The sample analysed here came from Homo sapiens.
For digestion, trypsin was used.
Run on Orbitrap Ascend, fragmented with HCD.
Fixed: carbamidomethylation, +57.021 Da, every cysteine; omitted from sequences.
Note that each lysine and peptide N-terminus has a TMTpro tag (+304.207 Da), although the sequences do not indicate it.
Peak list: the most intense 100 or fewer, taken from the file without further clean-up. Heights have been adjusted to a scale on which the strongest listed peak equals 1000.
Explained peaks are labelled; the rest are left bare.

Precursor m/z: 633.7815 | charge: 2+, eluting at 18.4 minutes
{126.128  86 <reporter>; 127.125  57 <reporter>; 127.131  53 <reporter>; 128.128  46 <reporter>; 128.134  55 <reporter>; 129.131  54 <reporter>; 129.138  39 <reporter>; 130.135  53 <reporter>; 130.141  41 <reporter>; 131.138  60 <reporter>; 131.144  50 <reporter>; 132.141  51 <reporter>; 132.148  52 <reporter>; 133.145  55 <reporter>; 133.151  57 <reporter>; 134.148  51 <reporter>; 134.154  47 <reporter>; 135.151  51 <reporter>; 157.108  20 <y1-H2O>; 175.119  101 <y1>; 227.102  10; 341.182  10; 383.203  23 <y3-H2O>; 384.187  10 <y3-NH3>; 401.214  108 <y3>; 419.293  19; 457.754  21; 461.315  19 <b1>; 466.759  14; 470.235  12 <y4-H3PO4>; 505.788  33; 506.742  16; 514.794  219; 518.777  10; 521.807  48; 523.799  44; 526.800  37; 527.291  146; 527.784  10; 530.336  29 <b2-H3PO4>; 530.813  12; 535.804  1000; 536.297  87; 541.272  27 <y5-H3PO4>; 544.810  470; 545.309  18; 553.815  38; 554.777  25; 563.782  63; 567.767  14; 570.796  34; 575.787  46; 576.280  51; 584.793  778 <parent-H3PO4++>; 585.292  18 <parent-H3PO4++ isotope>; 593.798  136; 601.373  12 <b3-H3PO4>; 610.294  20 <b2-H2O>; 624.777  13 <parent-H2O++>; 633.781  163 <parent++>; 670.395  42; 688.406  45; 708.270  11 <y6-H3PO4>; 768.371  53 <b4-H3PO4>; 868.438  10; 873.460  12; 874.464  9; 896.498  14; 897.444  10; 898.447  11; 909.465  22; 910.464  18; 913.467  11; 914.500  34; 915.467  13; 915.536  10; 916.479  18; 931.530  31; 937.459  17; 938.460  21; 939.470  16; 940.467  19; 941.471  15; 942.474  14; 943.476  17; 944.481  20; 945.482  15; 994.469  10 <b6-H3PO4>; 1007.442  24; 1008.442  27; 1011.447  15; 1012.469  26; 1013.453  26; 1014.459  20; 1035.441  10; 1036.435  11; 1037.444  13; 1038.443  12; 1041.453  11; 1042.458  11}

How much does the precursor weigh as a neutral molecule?
The neutral mass is 1265.548 Da, from (m/z − 1.00728) × 2.

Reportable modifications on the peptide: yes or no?
Yes, it carries phosphorylation on S2 and phosphorylation on S4.

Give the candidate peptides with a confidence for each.
RS(+79.97)AS(+79.97)PER
Est. probability: 99%